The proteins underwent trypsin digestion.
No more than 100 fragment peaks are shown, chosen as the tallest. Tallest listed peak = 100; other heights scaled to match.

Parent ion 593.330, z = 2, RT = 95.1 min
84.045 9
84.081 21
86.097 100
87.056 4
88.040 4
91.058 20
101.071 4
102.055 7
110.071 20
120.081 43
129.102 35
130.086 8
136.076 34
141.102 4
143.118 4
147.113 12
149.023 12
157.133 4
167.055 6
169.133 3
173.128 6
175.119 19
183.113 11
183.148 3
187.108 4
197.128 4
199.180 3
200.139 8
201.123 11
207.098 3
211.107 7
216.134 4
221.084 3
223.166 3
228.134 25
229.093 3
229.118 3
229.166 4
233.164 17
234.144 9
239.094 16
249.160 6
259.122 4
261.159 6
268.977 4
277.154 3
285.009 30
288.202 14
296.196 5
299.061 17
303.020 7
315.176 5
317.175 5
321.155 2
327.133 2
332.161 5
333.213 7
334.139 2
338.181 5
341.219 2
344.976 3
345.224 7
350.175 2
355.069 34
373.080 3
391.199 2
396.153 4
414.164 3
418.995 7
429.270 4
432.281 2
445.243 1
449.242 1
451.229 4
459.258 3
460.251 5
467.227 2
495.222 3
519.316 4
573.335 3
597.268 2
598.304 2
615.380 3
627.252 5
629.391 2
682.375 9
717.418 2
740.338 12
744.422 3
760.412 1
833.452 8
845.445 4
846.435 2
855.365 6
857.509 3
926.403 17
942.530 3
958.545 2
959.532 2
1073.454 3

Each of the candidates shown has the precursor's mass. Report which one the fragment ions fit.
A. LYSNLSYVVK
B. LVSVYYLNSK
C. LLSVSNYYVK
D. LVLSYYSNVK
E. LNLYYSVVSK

E: LNLYYSVVSK. b and y ions that find a matching peak: 2 for A, 2 for B, 1 for C, 1 for D and 9 for E.

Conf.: near certain
Identified fragments: 84.08 imm. K-17; 86.10 imm. L/I; 87.06 imm. N; 129.10 y1-18; 130.09 y1-17; 136.08 imm. Y; 147.11 y1; 200.14 a2; 211.11 b2-17; 216.13 y2-18; 228.13 b2; 234.14 y2; 333.21 y3; 341.22 b3; 391.20 NLY internal; 396.15 YYS-18 internal; 414.16 YYS internal; 432.28 y4; 449.24 YSVV internal; 519.32 y5; 682.38 y6; 845.45 y7